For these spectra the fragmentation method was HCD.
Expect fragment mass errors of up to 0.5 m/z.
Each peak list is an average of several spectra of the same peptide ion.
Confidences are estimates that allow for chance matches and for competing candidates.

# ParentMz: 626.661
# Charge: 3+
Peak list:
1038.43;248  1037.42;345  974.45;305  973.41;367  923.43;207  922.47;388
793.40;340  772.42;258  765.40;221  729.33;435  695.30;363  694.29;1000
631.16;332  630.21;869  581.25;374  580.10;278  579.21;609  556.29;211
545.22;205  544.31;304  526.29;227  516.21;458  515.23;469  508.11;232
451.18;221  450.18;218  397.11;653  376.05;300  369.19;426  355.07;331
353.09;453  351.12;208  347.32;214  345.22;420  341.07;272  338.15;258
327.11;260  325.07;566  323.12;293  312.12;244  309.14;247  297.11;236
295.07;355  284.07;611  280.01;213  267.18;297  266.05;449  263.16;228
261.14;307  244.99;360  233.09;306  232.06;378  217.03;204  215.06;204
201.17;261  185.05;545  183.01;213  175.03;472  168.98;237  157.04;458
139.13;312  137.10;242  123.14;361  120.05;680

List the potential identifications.
IAPSVIFIDEVDSM(ox)LGR
Reliability: 0.99

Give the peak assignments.
y6 = 694.29, immonium F = 120.05, y7(2+) = 397.11, y5 = 579.21, b2 = 185.05, y1 = 175.03, a2 or y1-H2O = 157.04, b4 = 369.19, y3 = 345.22, y8 = 922.47, y2 = 232.06, b6 = 581.25, y6+i = 695.30, y9 = 1037.42, y7 = 793.40, y5+i = 580.10, y3-H2O = 327.11, y9+i = 1038.43, b5-H2O = 450.18, b4-H2O = 351.12, y8+i = 923.43, y2-NH3 = 215.06

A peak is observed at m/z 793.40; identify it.
You are looking at y7 at m/z 793.40, which corresponds to the last 7 residues (VDSMLGR), charge 1+.

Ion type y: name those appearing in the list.
y1, y2, y3, y5, y6, y7, y8 and y9.

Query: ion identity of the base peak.
The ion observed at m/z 694.29 is y6. It represents the last 6 residues (DSMLGR), charge 1+.

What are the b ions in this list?
b2, b4 and b6.